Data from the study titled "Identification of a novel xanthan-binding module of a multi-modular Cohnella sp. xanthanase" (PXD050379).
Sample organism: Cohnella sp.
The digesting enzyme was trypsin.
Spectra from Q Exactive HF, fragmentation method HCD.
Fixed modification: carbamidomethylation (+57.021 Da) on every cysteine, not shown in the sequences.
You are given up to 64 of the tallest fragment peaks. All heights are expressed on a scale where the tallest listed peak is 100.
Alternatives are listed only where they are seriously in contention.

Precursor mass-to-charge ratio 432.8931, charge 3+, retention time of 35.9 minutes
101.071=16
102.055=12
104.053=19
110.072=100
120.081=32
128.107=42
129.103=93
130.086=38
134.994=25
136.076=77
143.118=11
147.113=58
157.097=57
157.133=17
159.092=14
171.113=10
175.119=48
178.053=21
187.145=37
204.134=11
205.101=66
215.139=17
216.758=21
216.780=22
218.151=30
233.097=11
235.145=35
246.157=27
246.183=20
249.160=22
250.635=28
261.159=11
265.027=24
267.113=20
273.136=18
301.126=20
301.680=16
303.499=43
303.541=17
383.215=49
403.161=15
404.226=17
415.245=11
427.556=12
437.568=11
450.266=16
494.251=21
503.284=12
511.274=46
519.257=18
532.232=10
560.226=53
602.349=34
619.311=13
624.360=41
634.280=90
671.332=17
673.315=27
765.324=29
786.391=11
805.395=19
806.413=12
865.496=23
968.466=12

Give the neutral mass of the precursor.
Take the m/z, subtract 1.00728, multiply what remains by 3, and you get 1295.657 Da.

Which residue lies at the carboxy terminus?
The residue is arginine (R).

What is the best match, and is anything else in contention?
{"HYMAGILQHAR": 0.99}

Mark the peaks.
101.071 immonium Q
104.053 immonium M
110.072 immonium H
136.076 immonium Y
175.119 y1
246.157 y2
273.136 a2
301.126 b2
383.215 y3
494.251 y4-NH3
511.274 y4
532.232 a5
560.226 b5
624.360 y5
673.315 b6
786.391 b7
865.496 y8

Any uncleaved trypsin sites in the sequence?
Count: 0.